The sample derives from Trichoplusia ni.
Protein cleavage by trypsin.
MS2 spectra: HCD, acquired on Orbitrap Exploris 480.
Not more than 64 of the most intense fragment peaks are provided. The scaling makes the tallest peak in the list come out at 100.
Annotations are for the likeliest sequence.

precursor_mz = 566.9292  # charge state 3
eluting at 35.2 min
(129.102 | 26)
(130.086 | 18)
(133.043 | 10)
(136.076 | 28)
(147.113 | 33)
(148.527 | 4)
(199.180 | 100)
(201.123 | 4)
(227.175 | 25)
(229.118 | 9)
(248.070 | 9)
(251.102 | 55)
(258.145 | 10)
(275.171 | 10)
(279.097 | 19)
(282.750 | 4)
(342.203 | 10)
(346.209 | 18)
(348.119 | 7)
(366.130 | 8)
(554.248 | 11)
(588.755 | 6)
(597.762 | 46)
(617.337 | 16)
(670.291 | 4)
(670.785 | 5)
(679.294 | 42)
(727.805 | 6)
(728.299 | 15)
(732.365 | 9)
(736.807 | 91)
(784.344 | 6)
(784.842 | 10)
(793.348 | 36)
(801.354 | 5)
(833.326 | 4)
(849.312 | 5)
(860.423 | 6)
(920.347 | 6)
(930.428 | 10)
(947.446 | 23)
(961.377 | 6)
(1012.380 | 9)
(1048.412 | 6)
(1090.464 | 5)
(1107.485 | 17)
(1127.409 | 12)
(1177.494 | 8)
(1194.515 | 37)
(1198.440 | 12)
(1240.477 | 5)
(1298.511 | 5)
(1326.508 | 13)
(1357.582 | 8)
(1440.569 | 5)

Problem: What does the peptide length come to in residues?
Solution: 14 residues.

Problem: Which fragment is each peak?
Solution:
129.102: y1-H2O
130.086: y1-NH3
133.043: imm(C(cam))
136.076: imm(Y)
147.113: y1
199.180: a2
201.123: int. LD-CO
227.175: b2
229.118: int. LD
248.070: int. SC(+57.02)
251.102: int. YS
258.145: y2-NH3
275.171: y2
279.097: int. DY
342.203: b3
346.209: y3
348.119: int. DYS-H2O
366.130: int. DYS
554.248: y9++
588.755: y10-H2O++
597.762: y10++
617.337: y5
670.291: y11-H2O++
670.785: y11-NH3++
679.294: y11++
727.805: y12-H2O++
728.299: y12-NH3++
732.365: y6
736.807: y12++
784.344: y13-H2O++
784.842: y13-NH3++
793.348: y13++
860.423: y7
930.428: y8-NH3
947.446: y8
1090.464: y9-NH3
1107.485: y9
1177.494: y10-NH3
1194.515: y10
1357.582: y11

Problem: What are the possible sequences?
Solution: ILDYSC(+57.02)SQDRDAQK [0.99]

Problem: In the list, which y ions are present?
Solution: y1, y2, y3, y5, y6, y7, y8, y9, y10, y11, y12 and y13.

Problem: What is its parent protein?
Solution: ubiquitinyl hydrolase 1 (LOC113492721, A0A7E5VD15), residues 547 to 560.

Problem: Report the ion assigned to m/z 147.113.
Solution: m/z 147.113, ion y1, the last residue (K), charge 1+.